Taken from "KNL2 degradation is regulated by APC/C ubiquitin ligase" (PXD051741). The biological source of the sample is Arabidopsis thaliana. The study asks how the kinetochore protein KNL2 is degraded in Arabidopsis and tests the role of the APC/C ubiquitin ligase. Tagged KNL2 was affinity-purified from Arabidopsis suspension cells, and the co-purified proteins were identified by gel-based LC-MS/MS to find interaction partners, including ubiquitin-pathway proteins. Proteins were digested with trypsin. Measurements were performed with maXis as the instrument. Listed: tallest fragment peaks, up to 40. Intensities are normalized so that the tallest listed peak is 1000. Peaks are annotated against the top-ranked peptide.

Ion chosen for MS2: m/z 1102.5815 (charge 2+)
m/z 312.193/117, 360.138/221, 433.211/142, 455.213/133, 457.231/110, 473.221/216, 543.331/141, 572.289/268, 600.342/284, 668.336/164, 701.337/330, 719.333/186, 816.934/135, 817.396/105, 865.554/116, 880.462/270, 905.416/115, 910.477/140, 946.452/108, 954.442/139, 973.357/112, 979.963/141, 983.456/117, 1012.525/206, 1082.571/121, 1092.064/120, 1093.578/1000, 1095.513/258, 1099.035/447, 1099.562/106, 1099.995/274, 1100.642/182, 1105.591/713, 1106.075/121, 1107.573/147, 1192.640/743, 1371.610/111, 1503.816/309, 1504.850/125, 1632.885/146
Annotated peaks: b3 (360.138) | b4-H2O (455.213) | b4 (473.221) | b5 (572.289) | y5 (668.336) | b6 (701.337) | y14 2+ (816.934) | b9 (1012.525) | prec-H2O 2+ (1093.578) | y10 (1192.640) | y13 (1503.816) | y14 (1632.885)
Candidates: {"ETEIVEPLTPSVLQNLEHR": "90%"}
Formula: C96H158N26O33
Precursor mass error: -0.0 ppm
Explained intensity: 43%
Backbone bonds with an ion: 6 of 18
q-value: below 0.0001
Order not fixed by the main ion series: E1-E3, P7-T9, P10-Q14, N15-R19